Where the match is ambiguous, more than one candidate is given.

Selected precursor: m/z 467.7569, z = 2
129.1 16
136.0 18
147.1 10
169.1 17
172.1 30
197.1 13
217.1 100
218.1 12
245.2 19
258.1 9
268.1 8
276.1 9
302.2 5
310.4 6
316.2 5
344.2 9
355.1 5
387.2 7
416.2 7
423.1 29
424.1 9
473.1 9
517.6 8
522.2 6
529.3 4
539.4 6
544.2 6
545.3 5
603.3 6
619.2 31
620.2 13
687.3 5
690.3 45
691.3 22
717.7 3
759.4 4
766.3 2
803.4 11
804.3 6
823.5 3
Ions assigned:
147.1,y1
276.1,y2
423.1,y3
522.2,y4
619.2,y5
310.4,y5²⁺
690.3,y6
803.4,y7
245.2,b2
316.2,b3
129.1,y1-H2O
258.1,y2-H2O
217.1,a2
424.1,y3 isotope
620.2,y5 isotope
691.3,y6 isotope
804.3,y7 isotope
Proposed sequence: MIAPVFEK
Probability: 0.99
Lower-ranked matches: none in contention
Molecular formula: C44H71N9O11S | Theoretical neutral mass: 933.4994 Da | Bonds covered: 7 of 7 | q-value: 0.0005 | Observed mass: 933.499 Da | Residues the ladder does not order: none

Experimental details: The analysed material came from Xenopus laevis. Recorded for this sample: material: egg extract; extract: biotinylated H3.3 N-terminal tail peptide pull-down, streptavidin beads. Enzyme used for proteolysis: trypsin. For these measurements the instrument was Orbitrap Fusion and fragmentation was done by HCD. The fragment scans are low resolution (about ±0.5 m/z).